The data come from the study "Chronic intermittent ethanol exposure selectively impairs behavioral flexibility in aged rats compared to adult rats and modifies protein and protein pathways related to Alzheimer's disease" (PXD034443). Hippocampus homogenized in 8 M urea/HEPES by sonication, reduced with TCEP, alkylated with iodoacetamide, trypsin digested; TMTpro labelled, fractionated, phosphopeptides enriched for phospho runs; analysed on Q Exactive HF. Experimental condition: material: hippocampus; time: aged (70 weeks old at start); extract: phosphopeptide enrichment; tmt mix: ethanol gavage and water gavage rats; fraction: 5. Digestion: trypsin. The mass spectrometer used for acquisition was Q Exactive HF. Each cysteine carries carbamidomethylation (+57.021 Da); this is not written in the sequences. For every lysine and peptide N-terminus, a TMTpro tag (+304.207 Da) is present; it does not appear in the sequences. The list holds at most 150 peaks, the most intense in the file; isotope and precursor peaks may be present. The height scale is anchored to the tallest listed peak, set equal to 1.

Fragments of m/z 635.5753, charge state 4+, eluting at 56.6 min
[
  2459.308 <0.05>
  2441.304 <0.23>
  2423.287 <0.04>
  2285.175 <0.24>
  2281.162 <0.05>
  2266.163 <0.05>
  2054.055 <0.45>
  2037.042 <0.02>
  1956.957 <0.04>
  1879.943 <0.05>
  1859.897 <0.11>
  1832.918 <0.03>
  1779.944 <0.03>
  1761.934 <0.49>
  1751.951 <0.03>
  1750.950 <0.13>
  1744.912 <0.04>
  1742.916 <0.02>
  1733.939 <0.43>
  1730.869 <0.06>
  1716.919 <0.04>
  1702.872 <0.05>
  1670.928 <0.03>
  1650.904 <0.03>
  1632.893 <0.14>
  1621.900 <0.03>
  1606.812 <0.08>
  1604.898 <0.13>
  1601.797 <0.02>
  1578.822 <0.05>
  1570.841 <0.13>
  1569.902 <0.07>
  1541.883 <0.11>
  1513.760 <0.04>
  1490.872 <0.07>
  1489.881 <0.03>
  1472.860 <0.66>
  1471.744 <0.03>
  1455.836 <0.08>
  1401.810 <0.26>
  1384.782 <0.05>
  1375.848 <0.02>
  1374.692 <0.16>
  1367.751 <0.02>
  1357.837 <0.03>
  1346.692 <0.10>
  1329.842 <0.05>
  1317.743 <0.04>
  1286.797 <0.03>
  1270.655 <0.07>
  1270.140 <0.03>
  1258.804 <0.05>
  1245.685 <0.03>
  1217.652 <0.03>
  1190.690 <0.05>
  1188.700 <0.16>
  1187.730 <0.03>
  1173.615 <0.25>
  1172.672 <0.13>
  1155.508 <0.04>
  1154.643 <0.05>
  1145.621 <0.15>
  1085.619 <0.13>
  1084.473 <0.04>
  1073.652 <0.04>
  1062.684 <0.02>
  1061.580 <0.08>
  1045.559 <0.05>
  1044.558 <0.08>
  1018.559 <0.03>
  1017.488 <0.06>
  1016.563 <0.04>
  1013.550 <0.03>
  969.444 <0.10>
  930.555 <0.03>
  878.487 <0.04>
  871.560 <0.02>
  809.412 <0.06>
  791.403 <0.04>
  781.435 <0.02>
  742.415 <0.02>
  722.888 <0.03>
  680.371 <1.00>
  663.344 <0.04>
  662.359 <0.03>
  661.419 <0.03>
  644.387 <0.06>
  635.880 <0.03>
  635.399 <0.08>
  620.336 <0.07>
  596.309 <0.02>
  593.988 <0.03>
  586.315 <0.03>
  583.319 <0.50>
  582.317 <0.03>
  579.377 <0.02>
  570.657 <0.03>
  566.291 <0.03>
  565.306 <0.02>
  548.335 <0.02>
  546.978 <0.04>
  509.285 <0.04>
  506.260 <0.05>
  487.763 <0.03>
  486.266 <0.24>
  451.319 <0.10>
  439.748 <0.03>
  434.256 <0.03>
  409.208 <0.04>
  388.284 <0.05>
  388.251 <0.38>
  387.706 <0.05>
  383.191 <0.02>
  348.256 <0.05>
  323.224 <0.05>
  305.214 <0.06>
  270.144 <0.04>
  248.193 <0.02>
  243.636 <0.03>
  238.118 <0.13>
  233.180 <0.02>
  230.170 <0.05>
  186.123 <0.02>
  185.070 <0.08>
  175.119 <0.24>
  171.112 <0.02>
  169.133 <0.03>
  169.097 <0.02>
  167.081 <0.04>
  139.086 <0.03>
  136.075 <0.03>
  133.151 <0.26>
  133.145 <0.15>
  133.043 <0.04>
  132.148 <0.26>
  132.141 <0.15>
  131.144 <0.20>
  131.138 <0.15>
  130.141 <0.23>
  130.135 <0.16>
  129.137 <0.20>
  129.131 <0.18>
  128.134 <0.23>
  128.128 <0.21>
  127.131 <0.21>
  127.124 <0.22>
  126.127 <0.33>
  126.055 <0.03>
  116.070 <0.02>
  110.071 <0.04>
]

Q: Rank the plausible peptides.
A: T[Phospho]PPRRPVPVADCEPPPVDR, 99%

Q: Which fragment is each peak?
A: {"175.12": "y1", "486.27": "y4", "243.64": "y4²⁺", "583.32": "y5", "680.37": "y6", "809.41": "y7", "969.44": "y8", "1084.47": "y9", "1155.51": "y10", "1384.78": "b9", "1570.84": "b11", "1730.87": "b12", "1859.90": "b13", "1956.96": "b14", "565.31": "y5-H2O", "566.29": "y5-NH3", "662.36": "y6-H2O", "663.34": "y6-NH3", "791.40": "y7-H2O", "2037.04": "y18-NH3", "487.76": "b5-H2O²⁺", "586.32": "b7-NH3²⁺", "1187.73": "b8-H3PO4", "1286.80": "b9-H3PO4", "1367.75": "b9-NH3", "1357.84": "b10-H3PO4", "1472.86": "b11-H3PO4", "1632.89": "b12-H3PO4", "1761.93": "b13-H3PO4", "1702.87": "a12", "1270.14": "precursor²⁺", "171.11": "int. VA", "383.19": "int. PVAD", "409.21": "int. PPVD", "506.26": "int. PPPVD", "133.04": "C(cam) immonium", "305.21": "tag ion", "126.13": "reporter", "127.12": "reporter", "127.13": "reporter", "128.13": "reporter", "128.13": "reporter", "129.13": "reporter", "129.14": "reporter", "130.14": "reporter", "130.14": "reporter", "131.14": "reporter", "131.14": "reporter", "132.14": "reporter", "132.15": "reporter", "133.15": "reporter", "133.15": "reporter"}

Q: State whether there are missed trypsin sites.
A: 1, located after R4.

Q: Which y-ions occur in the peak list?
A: y1, y4, y5, y6, y7, y8, y9 and y10.

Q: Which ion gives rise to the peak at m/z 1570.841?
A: That peak, m/z 1570.841, is b11: the first 11 residues (TPPRRPVPVAD), charge 1+.